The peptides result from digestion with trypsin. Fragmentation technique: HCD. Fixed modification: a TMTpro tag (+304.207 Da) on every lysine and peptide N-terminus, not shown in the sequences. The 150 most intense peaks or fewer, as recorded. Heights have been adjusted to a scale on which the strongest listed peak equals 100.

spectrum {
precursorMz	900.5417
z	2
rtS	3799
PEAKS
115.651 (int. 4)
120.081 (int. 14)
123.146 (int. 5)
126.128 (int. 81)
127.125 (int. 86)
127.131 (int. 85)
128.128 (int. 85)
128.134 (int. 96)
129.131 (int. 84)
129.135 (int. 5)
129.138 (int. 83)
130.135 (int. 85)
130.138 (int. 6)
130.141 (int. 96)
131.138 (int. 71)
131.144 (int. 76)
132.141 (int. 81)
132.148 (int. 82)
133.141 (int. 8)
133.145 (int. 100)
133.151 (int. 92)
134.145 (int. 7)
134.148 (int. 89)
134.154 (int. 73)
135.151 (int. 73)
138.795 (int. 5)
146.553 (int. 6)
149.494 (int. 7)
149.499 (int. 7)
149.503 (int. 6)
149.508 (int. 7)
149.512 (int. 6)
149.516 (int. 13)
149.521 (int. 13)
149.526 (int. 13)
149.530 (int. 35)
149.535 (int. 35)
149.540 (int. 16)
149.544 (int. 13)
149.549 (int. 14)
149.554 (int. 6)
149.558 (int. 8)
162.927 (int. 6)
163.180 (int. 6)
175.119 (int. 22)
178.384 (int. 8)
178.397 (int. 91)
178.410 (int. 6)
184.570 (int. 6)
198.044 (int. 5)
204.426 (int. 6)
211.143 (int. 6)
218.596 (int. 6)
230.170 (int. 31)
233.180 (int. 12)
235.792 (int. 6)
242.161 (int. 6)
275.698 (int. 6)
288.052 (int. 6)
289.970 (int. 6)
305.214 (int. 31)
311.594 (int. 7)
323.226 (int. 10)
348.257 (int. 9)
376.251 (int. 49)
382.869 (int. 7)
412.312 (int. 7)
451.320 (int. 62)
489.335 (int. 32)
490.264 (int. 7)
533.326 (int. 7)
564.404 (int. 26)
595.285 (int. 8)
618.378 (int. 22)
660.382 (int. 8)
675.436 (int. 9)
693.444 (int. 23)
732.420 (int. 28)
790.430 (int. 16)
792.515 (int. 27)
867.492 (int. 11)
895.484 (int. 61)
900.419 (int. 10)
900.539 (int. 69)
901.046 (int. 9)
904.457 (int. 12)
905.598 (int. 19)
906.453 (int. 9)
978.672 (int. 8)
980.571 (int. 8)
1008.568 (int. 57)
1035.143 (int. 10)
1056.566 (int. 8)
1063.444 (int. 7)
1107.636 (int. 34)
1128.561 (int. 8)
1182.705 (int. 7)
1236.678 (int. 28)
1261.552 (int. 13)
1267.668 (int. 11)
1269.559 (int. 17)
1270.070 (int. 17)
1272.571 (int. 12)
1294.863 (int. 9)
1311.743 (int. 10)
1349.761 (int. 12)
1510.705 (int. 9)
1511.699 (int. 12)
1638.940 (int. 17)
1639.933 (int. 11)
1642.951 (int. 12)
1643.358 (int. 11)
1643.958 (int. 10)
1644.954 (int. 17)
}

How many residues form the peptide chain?
10 residues in total.

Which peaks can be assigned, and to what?
451.32: y1, 564.40: y2, 693.44: y3, 792.52: y4, 905.60: y5, 1182.71: y7, 1311.74: y8, 376.25: b1, 489.34: b2, 618.38: b3, 732.42: b4, 895.48: b5, 1008.57: b6, 1107.64: b7, 1236.68: b8, 1349.76: b9, 675.44: y3-H2O, 348.26: a1, 867.49: a5, 980.57: a6, 900.54: prec 2+, 490.26: internal NYLV, 305.21: tag ion, 126.13: reporter ion, 127.13: reporter ion, 127.13: reporter ion, 128.13: reporter ion, 128.13: reporter ion, 129.13: reporter ion, 129.14: reporter ion, 129.14: reporter ion, 130.14: reporter ion, 130.14: reporter ion, 130.14: reporter ion, 131.14: reporter ion, 131.14: reporter ion, 132.14: reporter ion, 132.15: reporter ion, 133.14: reporter ion, 133.15: reporter ion, 133.15: reporter ion, 134.15: reporter ion, 134.15: reporter ion, 134.15: reporter ion, 135.15: reporter ion, 901.05: prec 2+ 13C

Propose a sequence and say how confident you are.
AIENYLVELK (very high)

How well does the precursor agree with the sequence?
The calculated m/z comes out at 900.5418, for an error of -0.1 ppm.

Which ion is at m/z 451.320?
It is y1 at m/z 451.320: the last residue (K), charge 1+.

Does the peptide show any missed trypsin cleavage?
It has none.

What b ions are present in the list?
b1, b2, b3, b4, b5, b6, b7, b8 and b9.